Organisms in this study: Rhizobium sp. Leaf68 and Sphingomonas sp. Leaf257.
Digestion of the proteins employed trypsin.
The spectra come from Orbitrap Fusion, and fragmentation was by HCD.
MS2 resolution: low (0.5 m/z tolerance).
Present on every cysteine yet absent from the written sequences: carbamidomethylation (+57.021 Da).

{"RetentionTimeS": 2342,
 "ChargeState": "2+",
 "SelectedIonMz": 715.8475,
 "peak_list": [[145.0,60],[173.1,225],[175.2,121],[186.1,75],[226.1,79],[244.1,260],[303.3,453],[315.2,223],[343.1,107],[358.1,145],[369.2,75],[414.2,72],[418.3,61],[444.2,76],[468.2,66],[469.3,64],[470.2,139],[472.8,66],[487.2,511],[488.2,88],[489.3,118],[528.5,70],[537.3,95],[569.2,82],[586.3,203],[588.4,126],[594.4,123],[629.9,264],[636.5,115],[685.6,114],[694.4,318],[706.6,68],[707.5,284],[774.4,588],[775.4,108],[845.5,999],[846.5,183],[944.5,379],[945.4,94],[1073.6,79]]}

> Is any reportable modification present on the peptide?
Yes, carbamylation on the N-terminus.

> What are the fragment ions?
845.5 (y8); 774.4 (y7); 487.2 (b4); 303.3 (y2); 944.5 (y9); 629.9 (y12 2+); 244.1 (b2); 173.1 (b1); 586.3 (b5); 846.5 (y8 isotope); 358.1 (b3); 470.2 (b4-NH3); 588.4 (y5); 594.4 (y11 2+); 175.2 (y1); 489.3 (y4); 775.4 (y7 isotope); 537.3 (y10 2+); 945.4 (y9 isotope); 488.2 (b4 isotope); 569.2 (b5-NH3); 226.1 (b2-H2O); 1073.6 (y10); 414.2 (y8-H2O 2+); 528.5 (y10-H2O 2+); 472.8 (y9 2+); 418.3 (y3); 145.0 (a1)

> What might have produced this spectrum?
* (carb)-EANEVAGEVADKR (high)